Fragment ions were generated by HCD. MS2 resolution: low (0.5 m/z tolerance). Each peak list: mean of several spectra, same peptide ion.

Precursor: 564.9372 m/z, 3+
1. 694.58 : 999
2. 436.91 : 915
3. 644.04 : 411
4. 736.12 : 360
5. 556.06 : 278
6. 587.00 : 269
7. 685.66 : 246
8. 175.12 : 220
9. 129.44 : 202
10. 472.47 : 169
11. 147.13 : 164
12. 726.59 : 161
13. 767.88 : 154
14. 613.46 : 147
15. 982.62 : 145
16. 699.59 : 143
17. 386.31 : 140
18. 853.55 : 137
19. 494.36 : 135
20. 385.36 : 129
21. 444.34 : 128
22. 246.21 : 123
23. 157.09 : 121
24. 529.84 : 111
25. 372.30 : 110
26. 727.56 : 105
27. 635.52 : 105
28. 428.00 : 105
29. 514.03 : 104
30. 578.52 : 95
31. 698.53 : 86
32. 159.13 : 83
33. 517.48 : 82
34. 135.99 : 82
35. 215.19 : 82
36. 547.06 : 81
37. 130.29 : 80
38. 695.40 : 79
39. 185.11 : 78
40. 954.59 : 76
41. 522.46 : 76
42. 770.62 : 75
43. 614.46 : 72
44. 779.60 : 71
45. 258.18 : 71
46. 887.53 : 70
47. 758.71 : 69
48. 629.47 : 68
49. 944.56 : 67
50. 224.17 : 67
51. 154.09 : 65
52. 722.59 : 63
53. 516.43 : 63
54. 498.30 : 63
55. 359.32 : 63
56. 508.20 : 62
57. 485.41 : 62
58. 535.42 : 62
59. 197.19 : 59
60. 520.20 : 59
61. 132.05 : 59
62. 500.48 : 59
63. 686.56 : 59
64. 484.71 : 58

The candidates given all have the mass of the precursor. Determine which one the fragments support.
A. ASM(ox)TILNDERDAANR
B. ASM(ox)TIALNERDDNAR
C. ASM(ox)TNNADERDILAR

Answer: C
Looking at matched b and y ions, we get 7 for A, 8 for B and 14 for C.

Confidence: secure, 99%
Explained peaks:
y1	175.12
y2	246.21
y3	359.32
y4	472.47
y6++	372.30
y7++	436.91
y8++	494.36
y9++	529.84
y10++	587.00
y11++	644.04
y12++	694.58
y13++	767.88
b2	159.13
y1-H2O	157.09
y7-H2O++	428.00